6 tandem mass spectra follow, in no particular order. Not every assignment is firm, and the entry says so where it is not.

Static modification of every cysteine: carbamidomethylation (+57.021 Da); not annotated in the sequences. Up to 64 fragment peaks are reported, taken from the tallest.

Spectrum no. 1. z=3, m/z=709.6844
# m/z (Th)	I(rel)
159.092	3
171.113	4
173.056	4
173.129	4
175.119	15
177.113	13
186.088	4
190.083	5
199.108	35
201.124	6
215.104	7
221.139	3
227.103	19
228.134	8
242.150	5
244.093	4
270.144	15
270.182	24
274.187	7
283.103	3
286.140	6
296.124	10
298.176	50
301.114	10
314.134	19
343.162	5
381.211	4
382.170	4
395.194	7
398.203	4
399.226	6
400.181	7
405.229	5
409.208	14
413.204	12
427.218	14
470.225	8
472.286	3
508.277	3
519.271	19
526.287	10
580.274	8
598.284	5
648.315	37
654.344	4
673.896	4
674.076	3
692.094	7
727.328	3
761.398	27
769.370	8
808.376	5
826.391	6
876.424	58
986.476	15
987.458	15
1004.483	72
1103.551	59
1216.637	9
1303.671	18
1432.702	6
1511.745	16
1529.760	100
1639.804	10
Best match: [Formyl]-VAVDGQPESIVQDIENMVR, 85%; or something else, 15%
Observed mass: 2126.031 Da
Explained peaks: [(1529.760, "y13"), (1004.483, "y8"), (1103.551, "y9"), (876.424, "y7"), (298.176, "b3"), (648.315, "y5"), (199.108, "b2"), (761.398, "y6"), (270.182, "a3"), (314.134, "internal PES"), (519.271, "y4"), (227.103, "internal PE"), (1303.671, "y11"), (1511.745, "y13-H2O"), (987.458, "y8-NH3"), (986.476, "y8-H2O"), (175.119, "y1"), (427.218, "internal PESI"), (413.204, "b4"), (301.114, "internal DGQ"), (526.287, "internal PESIV"), (1639.804, "y14-H2O"), (296.124, "internal PES-H2O"), (1216.637, "y10"), (580.274, "b6-H2O"), (470.225, "b5"), (228.134, "internal VQ"), (400.181, "internal VDGQ"), (274.187, "y2"), (395.194, "b4-H2O"), (215.104, "internal VD"), (201.124, "internal SI"), (286.140, "internal AVD"), (1432.702, "y12"), (343.162, "internal VQD"), (598.284, "b6"), (405.229, "y3"), (186.088, "internal GQ"), (173.056, "internal DG"), (173.129, "internal SI-CO"), (171.113, "a2"), (654.344, "internal PESIVQ"), (244.093, "internal QD")]

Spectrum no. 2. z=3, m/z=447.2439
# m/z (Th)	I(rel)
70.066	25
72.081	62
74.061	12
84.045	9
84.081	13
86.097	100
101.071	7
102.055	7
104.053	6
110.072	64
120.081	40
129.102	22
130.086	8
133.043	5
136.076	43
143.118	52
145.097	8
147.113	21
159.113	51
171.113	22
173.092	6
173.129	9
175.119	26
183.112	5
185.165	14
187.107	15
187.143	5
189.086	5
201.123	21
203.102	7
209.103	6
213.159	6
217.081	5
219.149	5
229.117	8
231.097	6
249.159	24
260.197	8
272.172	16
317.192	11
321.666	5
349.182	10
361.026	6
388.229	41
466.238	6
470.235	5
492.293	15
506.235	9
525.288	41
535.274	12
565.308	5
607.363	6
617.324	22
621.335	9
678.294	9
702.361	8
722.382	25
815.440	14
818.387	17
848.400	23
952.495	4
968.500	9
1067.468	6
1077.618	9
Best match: S[Formyl]FSRPVLHAAAR, 35%; or SFS[Formyl]RPVLHAAAR, 30%; or [Formyl]-SFSRPVLHAAAR, 25%
Observed mass: 1338.710 Da
Explained peaks (top candidate): [(86.097, "Imm-L/I"), (110.072, "Imm-H"), (72.081, "Imm-V"), (388.229, "y4"), (525.288, "y5"), (120.081, "Imm-F"), (175.119, "y1"), (70.066, "Imm-P"), (185.165, "internal VL-CO"), (815.440, "b7"), (317.192, "y3"), (1077.618, "y10"), (506.235, "b4"), (702.361, "b6"), (209.103, "internal HA"), (213.159, "internal VL"), (952.495, "b8")]

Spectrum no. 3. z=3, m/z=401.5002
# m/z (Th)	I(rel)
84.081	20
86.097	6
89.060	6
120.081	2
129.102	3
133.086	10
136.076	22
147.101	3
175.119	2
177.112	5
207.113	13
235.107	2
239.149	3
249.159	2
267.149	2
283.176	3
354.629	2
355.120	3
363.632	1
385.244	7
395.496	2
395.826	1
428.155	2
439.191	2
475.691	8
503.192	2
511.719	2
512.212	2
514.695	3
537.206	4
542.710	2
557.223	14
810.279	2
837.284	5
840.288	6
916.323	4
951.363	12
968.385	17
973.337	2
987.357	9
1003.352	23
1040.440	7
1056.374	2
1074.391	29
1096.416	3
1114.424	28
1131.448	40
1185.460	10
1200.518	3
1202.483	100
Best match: AYLEFFCSK with a calcium ion in place of two protons (+37.947 Da) (unlocalised), 85%; or something else, 15%
Observed mass: 1201.479 Da
Explained peaks: [(1202.483, "precursor"), (1131.448, "y8"), (1114.424, "y8-NH3"), (136.076, "Imm-Y"), (84.081, "Imm-K-NH3"), (968.385, "y7"), (557.223, "y8-H2O²⁺"), (207.113, "a2"), (951.363, "y7-NH3"), (475.691, "y7-H2O²⁺"), (86.097, "Imm-L/I"), (837.284, "y6-H2O"), (129.102, "y1-H2O"), (120.081, "Imm-F"), (1056.374, "b8"), (235.107, "b2"), (428.155, "y6²⁺"), (395.496, "precursor-H2O³⁺"), (395.826, "precursor-NH3³⁺")]

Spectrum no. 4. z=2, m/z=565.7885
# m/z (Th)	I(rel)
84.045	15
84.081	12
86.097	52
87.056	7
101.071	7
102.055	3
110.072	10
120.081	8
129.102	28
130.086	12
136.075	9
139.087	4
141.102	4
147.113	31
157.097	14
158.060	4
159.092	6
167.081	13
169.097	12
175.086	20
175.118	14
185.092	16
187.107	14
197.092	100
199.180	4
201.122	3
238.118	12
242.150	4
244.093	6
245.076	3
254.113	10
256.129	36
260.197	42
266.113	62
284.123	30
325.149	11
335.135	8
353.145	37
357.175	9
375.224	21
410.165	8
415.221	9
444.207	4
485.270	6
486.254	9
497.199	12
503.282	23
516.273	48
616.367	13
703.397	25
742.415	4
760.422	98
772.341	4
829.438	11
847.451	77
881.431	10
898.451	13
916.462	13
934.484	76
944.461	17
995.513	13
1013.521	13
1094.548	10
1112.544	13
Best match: [Formyl]-APSSGSIQDLK, 90%
Observed mass: 1129.562 Da
Explained peaks: [(197.092, "b2"), (760.422, "y7"), (847.451, "y8"), (934.484, "y9"), (266.113, "b3-H2O"), (86.097, "Imm-L/I"), (516.273, "y10²⁺"), (260.197, "y2"), (353.145, "b4-H2O"), (256.129, "a3"), (147.113, "y1"), (284.123, "b3"), (129.102, "y1-H2O"), (703.397, "y6"), (503.282, "y4"), (375.224, "y3"), (185.092, "internal PS"), (84.045, "Imm-Q-NH3"), (157.097, "internal PS-CO"), (616.367, "y5"), (1013.521, "y10-H2O"), (167.081, "internal PS-H2O"), (169.097, "a2"), (84.081, "Imm-K-NH3"), (130.086, "y1-NH3"), (497.199, "b6-H2O"), (829.438, "y8-H2O"), (357.175, "internal IQD"), (415.221, "y8-H2O²⁺"), (486.254, "y4-NH3"), (410.165, "b5-H2O"), (101.071, "Imm-Q"), (485.270, "y4-H2O"), (244.093, "internal QD"), (742.415, "y7-H2O"), (242.150, "internal IQ"), (444.207, "internal SIQD"), (201.122, "internal SI")]

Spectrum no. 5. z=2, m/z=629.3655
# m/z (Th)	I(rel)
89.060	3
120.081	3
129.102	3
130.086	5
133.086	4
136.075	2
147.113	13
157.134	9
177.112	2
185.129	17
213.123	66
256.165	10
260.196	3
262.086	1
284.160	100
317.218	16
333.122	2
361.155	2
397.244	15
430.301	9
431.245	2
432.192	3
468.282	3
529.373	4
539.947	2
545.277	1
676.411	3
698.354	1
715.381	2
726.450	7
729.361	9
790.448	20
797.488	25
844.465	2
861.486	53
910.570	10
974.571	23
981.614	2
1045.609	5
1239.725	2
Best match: [Formyl]-ALAIANM[Oxidation]VLGLK, 85%; or something else, 15%
Observed mass: 1256.716 Da
Explained peaks: [(284.160, "b3"), (213.123, "b2"), (861.486, "y8"), (797.488, "y8-CH4SO"), (974.571, "y9"), (790.448, "y7"), (185.129, "a2"), (317.218, "y3"), (397.244, "b4"), (147.113, "y1"), (910.570, "y9-CH4SO"), (256.165, "a3"), (430.301, "y4"), (729.361, "b7"), (726.450, "y7-CH4SO"), (1045.609, "y10"), (130.086, "y1-NH3"), (529.373, "y5"), (676.411, "y6"), (468.282, "b5"), (260.196, "y2"), (129.102, "y1-H2O"), (432.192, "internal ANM[Oxidation]V"), (333.122, "internal ANM[Oxidation]"), (981.614, "y10-CH4SO"), (361.155, "internal NM[Oxidation]V"), (431.245, "y8²⁺"), (844.465, "y8-NH3"), (262.086, "internal NM[Oxidation]")]

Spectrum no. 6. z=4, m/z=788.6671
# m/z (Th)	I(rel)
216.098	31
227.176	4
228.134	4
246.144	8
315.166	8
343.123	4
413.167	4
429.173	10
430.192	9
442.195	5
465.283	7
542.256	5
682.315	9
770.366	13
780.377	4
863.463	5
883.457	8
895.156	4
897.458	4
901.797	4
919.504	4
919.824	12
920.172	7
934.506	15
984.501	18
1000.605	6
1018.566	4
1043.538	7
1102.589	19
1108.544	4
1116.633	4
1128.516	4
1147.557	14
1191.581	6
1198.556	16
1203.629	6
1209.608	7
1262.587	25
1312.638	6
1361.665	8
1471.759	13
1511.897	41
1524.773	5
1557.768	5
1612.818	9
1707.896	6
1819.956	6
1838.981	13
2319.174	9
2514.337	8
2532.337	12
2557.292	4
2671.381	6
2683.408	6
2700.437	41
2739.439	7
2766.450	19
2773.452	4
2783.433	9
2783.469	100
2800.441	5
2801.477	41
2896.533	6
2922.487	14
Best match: NICGAEKGEPAALLLSPSHTPPLISADFSR isolated at M+3, 60%; or something else, 40%
Observed mass: 3150.639 Da (M+3 peak)
Explained peaks: [(1102.589, "y10"), (1198.556, "b12"), (682.315, "y6"), (1707.896, "y16-NH3"), (1819.956, "y17-H2O"), (1203.629, "y11"), (1524.773, "y14"), (919.504, "y17²⁺"), (228.134, "b2")]

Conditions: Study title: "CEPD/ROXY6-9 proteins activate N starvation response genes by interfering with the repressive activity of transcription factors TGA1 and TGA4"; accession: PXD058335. The sample was prepared from Arabidopsis thaliana. Proteins were subjected to digestion with trypsin. Acquisition was done on Q Exactive HF. Where isotope peaks gave a fragment's charge, it was converted to its singly charged m/z.